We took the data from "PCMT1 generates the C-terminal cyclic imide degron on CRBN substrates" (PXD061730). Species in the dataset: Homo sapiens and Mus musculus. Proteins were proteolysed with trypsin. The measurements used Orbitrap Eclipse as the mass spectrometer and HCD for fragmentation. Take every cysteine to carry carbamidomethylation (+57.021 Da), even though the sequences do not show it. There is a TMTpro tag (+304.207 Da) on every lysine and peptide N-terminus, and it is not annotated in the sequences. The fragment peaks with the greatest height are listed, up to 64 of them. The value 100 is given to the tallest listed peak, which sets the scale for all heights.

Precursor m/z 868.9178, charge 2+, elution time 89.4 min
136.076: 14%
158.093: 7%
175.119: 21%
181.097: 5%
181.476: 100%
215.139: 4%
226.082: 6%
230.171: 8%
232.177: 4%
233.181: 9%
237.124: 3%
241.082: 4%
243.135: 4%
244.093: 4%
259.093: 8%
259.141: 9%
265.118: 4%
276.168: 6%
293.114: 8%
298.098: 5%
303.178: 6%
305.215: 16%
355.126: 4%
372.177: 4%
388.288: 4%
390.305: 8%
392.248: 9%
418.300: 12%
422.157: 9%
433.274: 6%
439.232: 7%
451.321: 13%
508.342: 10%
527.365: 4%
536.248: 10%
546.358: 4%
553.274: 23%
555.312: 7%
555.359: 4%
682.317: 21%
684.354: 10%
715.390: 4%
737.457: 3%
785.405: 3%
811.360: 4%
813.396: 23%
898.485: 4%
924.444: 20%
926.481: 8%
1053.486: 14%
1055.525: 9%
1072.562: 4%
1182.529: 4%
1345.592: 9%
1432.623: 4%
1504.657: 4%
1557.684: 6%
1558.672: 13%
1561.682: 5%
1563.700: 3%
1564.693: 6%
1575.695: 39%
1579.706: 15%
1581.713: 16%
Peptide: SYEELEENYTR
ID confidence: 99%
Modified residues: only the fixed ones; Formula: C69[13C]7H114N16[15N]2O28; Precursor error: -0.9 ppm; Neutral mass: 1735.821 Da; Cleavage: one end was not made by the enzyme; Order not shown by the fragments: none
Identified fragments:
- b4, 813.396
- y4, 553.274
- y1, 175.119
- y5, 682.317
- y7, 924.444
- tag ion, 305.215
- y8, 1053.486
- Imm-Y, 136.076
- y4-17, 536.248
- b3, 684.354
- int(YEE), 422.157
- y2-17, 259.141
- y10, 1345.592
- b6, 1055.525
- b1, 392.248
- b5, 926.481
- y1-17, 158.093
- y3, 439.232
- b2, 555.312
- y2, 276.168
- a5, 898.485
- int(EEL), 372.177
- y6, 811.360
- y9, 1182.529
- a4, 785.405